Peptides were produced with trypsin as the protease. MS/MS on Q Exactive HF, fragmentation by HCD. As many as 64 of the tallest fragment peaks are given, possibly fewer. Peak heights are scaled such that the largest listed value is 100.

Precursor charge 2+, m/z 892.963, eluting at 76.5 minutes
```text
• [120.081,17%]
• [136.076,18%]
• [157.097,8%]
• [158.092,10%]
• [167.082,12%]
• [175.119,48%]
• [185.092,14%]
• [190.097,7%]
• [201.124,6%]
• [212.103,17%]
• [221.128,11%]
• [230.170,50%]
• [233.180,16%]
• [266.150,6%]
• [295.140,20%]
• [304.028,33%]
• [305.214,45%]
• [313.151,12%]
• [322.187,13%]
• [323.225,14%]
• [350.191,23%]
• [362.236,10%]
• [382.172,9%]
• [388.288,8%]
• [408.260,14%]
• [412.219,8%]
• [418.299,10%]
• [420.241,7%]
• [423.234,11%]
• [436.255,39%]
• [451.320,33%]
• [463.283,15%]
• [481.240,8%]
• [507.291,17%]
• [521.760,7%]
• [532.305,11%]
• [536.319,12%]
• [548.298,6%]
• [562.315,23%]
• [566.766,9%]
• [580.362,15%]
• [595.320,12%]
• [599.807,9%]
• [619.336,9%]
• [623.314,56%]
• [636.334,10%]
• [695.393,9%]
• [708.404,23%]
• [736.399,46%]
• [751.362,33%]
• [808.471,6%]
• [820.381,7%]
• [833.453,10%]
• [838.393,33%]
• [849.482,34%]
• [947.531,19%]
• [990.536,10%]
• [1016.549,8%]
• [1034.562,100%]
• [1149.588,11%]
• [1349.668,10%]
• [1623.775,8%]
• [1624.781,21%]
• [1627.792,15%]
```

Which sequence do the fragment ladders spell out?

Converting the precursor at m/z 892.963 (2+) to neutral mass gives 1783.911 Da.

y ions: C-terminus first, starting mass water plus a proton (19.018):
y1 175.119: +156.101 = R
y2 322.187: +147.068 = F
y3 423.234: +101.047 = T
y4 536.319: +113.085 = L/I
y? 947.531: +411.212 = a stretch of undetermined residues
y? 1034.562: +87.031 = S
y? 1149.588: +115.026 = D
y? 1349.668: +200.080 = a gap that could be A + E
Remainder from the last y ion to MH+: 435.25 = M with the terminal +304.21

b ladder, read from the N-terminal end, beginning with a proton (1.007):
b1 436.255: +435.248 = M with the terminal +304.21
b2 507.291: +71.036 = A
b3 636.334: +129.043 = E
b4 751.362: +115.028 = D
b5 838.393: +87.031 = S

These singly charged ions give only part of the sequence: [TMTpro]-MAEDS(411.212 Da)LTFR. L is written for L/I.

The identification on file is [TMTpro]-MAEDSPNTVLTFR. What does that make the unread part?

PNTV weighs 411.212, for the gap of 411.212.
Its calculated mass is 1783.910 Da, and the precursor gives 1783.911.

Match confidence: firm, 99%
Peak assignments: 120.081 is Imm-F, 158.092 is y1-NH3, 175.119 is y1, 295.140 is int PNT-H2O, 305.214 is intact tag, 313.151 is int PNT, 322.187 is y2, 408.260 is a1, 412.219 is int PNTV, 423.234 is y3, 436.255 is b1, 507.291 is b2, 536.319 is y4, 636.334 is b3, 751.362 is b4, 820.381 is b5-H2O, 833.453 is y7-NH3, 838.393 is b5, 947.531 is y8, 1016.549 is y9-H2O, 1034.562 is y9, 1149.588 is y10, 1349.668 is y12